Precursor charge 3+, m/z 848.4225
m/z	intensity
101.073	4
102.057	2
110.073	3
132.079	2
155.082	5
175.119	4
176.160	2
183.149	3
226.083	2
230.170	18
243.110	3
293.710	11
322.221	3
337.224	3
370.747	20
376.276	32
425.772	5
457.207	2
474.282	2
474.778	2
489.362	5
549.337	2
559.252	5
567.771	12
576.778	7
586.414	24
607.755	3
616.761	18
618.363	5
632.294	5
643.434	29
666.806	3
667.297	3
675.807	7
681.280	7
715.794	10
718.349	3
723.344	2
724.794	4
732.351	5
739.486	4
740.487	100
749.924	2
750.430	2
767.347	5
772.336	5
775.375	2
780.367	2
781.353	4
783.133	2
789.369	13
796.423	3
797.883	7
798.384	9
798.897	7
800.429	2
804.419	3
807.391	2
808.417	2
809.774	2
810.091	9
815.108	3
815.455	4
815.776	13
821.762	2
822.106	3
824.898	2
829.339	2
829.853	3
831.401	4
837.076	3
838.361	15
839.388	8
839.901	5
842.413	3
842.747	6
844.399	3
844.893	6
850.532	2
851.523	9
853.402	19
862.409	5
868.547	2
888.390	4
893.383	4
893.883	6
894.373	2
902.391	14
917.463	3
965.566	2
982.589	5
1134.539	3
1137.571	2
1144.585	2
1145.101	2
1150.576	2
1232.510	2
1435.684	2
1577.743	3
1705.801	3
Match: [TMT6plex]-YRS[Phospho]QSGEDESLNQPGPIK[TMT6plex]
ID confidence: more likely than not
Not ruled out: [TMT6plex]-YRSQS[Phospho]GEDESLNQPGPIK[TMT6plex], less likely
From protein: Peroxisomal ATPase PEX1 (Pex1, Q5BL07)
Protein positions: 1208-1225
Matched peaks (best match): 740.49 is y5; 376.28 is y1; 643.43 is y4; 586.41 is y3; 370.75 is y5++; 853.40 is b13-H3PO4++; 616.76 is b8++; 230.17 is tag ion; 838.36 is b12++; 902.39 is b13++; 789.37 is b12-H3PO4++; 567.77 is b8-H3PO4++; 293.71 is y3++; 715.79 is b10-H2O++; 851.52 is y6-NH3; 675.81 is b10-H3PO4++; 681.28 is b9++; 842.75 is p-NH3+++; 893.88 is b13-NH3++; 618.36 is b3-H3PO4; 772.34 is b11-H2O++; 155.08 is PG internal; 982.59 is y7; 632.29 is b9-H3PO4++; 489.36 is y2; 732.35 is b11-H3PO4++; 559.25 is b7++; 724.79 is b10++; 893.38 is b13-H2O++; 243.11 is NQ internal; 1577.74 is b12-H3PO4; 1134.54 is b8-H3PO4; 829.85 is b12-NH3++; 842.41 is p-H2O+++; 322.22 is y4++; 844.40 is b4; 1705.80 is b13-H3PO4; 607.76 is b8-H2O++; 868.55 is y6; 965.57 is y7-NH3; 1232.51 is b8; 549.34 is b2; 457.21 is b5-H2O++

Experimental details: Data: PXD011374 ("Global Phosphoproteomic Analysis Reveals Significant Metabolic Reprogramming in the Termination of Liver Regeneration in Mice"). Sample organism: Mus musculus. Sample conditions: material: liver; extract: phosphopeptides (IMAC enrichment). The protease used was trypsin. Recorded with HCD fragmentation (instrument: Q Exactive Plus).